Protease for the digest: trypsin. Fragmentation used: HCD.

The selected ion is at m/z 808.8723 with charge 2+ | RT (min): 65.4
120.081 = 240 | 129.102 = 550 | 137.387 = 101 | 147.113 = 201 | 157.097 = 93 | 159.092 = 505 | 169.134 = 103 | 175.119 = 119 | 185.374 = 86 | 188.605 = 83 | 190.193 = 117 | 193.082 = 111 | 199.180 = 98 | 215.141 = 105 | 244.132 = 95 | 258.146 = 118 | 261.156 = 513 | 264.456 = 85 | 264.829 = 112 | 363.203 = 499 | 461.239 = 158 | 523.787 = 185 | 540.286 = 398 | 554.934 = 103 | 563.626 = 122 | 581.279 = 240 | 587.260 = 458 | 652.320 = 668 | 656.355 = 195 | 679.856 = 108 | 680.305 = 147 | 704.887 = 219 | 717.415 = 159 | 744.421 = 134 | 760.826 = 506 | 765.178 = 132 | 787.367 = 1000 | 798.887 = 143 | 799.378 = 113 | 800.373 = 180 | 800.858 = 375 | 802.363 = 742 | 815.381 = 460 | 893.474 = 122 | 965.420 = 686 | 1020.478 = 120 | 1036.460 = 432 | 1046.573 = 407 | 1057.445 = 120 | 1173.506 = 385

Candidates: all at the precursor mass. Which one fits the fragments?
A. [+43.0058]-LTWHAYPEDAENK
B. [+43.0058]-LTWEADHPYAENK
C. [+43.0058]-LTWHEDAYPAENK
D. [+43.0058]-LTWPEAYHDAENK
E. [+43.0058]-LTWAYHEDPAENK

A, i.e. [+43.0058]-LTWHAYPEDAENK.

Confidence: 99%
Assignments: 129.10: a1, 147.11: y1, 157.10: b1, 159.09: immonium W, 244.13: y2-NH3, 258.15: b2, 261.16: y2, 461.24: y4, 581.28: b4, 587.26: y10^2, 652.32: b5, 680.31: y11^2, 802.36: y7, 815.38: b6, 965.42: y8, 1036.46: y9, 1173.51: y10